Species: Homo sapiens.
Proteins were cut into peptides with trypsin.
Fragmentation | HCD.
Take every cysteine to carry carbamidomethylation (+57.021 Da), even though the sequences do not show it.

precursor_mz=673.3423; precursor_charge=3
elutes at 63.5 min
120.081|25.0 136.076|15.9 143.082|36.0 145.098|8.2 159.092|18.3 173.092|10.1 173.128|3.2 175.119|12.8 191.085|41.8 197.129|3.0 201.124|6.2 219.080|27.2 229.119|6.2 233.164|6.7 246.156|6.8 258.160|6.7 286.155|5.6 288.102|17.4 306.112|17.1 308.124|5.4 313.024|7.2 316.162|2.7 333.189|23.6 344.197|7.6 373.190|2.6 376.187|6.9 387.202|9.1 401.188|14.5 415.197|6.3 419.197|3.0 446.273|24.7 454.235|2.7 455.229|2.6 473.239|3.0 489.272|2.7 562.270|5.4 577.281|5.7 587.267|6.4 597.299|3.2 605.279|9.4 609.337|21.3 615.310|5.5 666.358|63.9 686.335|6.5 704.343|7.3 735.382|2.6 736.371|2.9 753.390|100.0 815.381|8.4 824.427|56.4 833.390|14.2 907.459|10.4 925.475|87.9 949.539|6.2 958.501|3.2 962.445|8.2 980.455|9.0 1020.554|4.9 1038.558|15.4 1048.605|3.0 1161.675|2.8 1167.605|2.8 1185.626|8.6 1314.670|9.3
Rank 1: SMSLWVEFITASGYLSAR
Confidence: confident, 99%
Modified residues: none
Formula: C92H140N22O27S
Monoisotopic mass: 2016.9979 Da
Matched intensity: 89%
Observed mass: 2017.005 Da
Stretches of unproven order: S1-M2
Fragment assignments: 120.08 (immonium F) | 136.08 (immonium Y) | 145.10 (internal TA-CO) | 159.09 (immonium W) | 173.09 (internal TA) | 173.13 (internal SL-CO) | 175.12 (y(1)) | 191.09 (a(2)) | 201.12 (internal SL) | 219.08 (b(2)) | 229.12 (internal VE) | 246.16 (y(2)) | 258.16 (internal WV-CO) | 286.16 (internal WV) | 288.10 (b(3)-H2O) | 306.11 (b(3)) | 308.12 (internal SGY) | 316.16 (y(3)-NH3) | 333.19 (y(3)) | 376.19 (internal VEF) | 387.20 (internal SLW) | 401.19 (b(4)-H2O) | 415.20 (internal WVE) | 419.20 (b(4)) | 446.27 (y(4)) | 454.24 (y(9)-H2O++) | 489.27 (internal VEFI) | 562.27 (internal WVEF) | 577.28 (a(5)) | 587.27 (b(5)-H2O) | 605.28 (b(5)) | 609.34 (y(5)) | 666.36 (y(6)) | 686.34 (b(6)-H2O) | 704.34 (b(6)) | 735.38 (y(7)-H2O) | 753.39 (y(7)) | 815.38 (b(7)-H2O) | 824.43 (y(8)) | 833.39 (b(7)) | 907.46 (y(9)-H2O) | 925.48 (y(9)) | 962.45 (b(8)-H2O) | 980.46 (b(8)) | 1020.55 (y(10)-H2O) | 1038.56 (y(10)) | 1185.63 (y(11)) | 1314.67 (y(12))